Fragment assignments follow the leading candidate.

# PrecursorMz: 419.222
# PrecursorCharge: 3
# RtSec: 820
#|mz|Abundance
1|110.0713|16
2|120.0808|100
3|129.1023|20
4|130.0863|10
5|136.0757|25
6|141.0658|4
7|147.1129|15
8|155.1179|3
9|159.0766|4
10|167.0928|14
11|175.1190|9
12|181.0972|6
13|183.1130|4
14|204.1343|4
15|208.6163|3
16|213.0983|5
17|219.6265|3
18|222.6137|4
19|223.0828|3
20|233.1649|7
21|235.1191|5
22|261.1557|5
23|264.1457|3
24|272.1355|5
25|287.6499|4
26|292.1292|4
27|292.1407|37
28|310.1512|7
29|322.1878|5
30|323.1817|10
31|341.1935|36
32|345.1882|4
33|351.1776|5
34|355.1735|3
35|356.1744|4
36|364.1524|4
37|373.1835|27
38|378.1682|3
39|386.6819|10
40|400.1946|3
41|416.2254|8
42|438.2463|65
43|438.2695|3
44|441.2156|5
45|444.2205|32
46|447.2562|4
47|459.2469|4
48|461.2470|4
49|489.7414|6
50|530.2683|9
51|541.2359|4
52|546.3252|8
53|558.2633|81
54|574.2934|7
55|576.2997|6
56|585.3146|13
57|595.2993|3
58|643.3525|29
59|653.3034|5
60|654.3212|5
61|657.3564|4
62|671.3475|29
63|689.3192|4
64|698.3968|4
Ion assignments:
147.11,y1
341.19,y2
438.25,y3
219.63,y3(2+)
585.31,y4
698.40,y5
272.14,b2
373.18,b3
444.22,b4
222.61,b4(2+)
558.26,b5
671.35,b6
129.10,y1-H2O
130.09,y1-NH3
323.18,y2-H2O
355.17,b3-H2O
541.24,b5-NH3
654.32,b6-NH3
345.19,a3
416.23,a4
530.27,a5
643.35,a6
264.15,int(PH[Carbamidomethyl]-CO)
292.14,int(PH[Carbamidomethyl])
110.07,Imm-H
120.08,Imm-F
Match: RDTANLFPH[Carbamidomethyl]K
Posterior probability: 75%
Next best: none
Observed mass: 1254.644 Da

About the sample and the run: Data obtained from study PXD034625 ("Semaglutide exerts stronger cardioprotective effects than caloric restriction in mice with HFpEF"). This one is from Mus musculus. Conditions of this sample: material: blood plasma. Protease for the digest: trypsin. Fragmentation method: HCD.